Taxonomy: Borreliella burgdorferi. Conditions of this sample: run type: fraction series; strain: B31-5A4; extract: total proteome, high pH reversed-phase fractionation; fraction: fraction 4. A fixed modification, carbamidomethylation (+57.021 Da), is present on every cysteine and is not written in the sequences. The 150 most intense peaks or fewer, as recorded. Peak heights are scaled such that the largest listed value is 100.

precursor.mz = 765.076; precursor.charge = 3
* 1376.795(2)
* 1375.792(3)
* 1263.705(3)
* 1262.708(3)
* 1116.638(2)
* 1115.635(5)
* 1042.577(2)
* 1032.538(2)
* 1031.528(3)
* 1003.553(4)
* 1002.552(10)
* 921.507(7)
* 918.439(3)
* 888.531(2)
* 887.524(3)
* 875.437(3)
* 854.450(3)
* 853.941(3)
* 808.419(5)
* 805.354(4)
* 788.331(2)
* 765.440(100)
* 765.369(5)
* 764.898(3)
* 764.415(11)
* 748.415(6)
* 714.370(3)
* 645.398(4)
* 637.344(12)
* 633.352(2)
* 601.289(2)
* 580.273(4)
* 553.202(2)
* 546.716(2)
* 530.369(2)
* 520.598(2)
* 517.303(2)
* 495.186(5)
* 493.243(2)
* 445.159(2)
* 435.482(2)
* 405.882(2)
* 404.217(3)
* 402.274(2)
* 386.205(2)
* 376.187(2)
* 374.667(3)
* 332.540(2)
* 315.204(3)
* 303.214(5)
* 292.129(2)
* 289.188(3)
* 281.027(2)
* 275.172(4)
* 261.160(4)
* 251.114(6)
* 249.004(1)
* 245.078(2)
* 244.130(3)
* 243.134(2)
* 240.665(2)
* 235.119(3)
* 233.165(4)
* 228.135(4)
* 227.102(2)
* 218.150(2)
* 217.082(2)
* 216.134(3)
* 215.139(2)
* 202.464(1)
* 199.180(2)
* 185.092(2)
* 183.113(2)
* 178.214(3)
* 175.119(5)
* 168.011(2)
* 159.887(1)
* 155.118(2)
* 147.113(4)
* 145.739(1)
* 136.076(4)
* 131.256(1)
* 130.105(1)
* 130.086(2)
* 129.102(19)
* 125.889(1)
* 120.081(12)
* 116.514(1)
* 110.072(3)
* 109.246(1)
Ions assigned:
147.113: y1 +K
218.150: y2 +A
289.188: y3 +A
402.274: y4 +I
530.369: y5 +K
645.398: y6 +D
887.524: y8 +EI
1002.552: y9 +D
1115.635: y10 +I
1262.708: y11 +F
1375.792: y12 +I
601.289: b5
374.667: b6²⁺ +M(ox)
805.354: b7 +G
918.439: b8 +I
1031.528: b9 +I
129.102: y1-H2O
130.086: y1-NH3
235.119: b4-NH3²⁺
788.331: b7-NH3
637.344: b11-H2O²⁺
376.187: FID internal
120.081: immonium F
130.105: y1-H2O M+1
888.531: y8 M+1
1003.553: y9 M+1
1032.538: b9 M+1
1116.638: y10 M+1
1263.705: y11 M+1
1376.795: y12 M+1
What it could be: {"(ac)-SKVEN(deam)M(ox)GIIFIDEIDKIAAK": "90%"}
Modified residues: acetylation on the N-terminus, deamidation on N5 and oxidation on M6
Molecular formula: C102H169N23O34S
Intensity explained: 32%
Cleavages seen: 14 of 19